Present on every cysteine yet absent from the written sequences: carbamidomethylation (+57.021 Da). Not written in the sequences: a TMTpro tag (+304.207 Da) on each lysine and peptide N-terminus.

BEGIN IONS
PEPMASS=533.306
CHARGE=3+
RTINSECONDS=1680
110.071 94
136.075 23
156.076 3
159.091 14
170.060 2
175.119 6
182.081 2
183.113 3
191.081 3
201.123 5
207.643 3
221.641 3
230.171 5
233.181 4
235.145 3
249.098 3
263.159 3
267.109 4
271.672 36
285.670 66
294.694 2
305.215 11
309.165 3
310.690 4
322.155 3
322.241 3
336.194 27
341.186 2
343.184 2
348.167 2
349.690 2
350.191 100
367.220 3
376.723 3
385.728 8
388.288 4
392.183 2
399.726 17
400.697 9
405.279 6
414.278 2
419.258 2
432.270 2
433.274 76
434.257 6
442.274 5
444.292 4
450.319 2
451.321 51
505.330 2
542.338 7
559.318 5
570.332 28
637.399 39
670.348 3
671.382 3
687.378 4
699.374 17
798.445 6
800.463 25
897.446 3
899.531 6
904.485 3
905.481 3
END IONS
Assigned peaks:
| m/z | ion |
|---|---|
| 451.321 | y_1 +K |
| 637.399 | y_2 +W |
| 800.463 | y_3 +Y |
| 899.531 | y_4 +V |
| 433.274 | b_1 +Q |
| 570.332 | b_2 +H |
| 285.670 | b_2²⁺ |
| 699.374 | b_3 +E |
| 350.191 | b_3²⁺ |
| 798.445 | b_4 +V |
| 399.726 | b_4²⁺ |
| 310.690 | y_2-NH3²⁺ |
| 341.186 | b_3-H2O²⁺ |
| 405.279 | a_1 |
| 542.338 | a_2 |
| 671.382 | a_3 |
| 249.098 | int HE-H2O |
| 267.109 | int HE |
| 392.183 | int EVY |
| 110.071 | immonium H |
| 136.075 | immonium Y |
| 159.091 | immonium W |
| 305.215 | cleaved tag |
Best candidate: QHEVYWK (confidence 99%)
Matched intensity: 75%
Protein: Semaphorin-4D (SEMA4D, Q92854)
Residues: 82-88
Taxon: Homo sapiens
Residues the ladder does not order: none

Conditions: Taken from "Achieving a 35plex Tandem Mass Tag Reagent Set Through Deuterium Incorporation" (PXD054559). The sample under study is from Homo sapiens. Conditions of this sample: material: cells. Digest: trypsin. These are HCD spectra.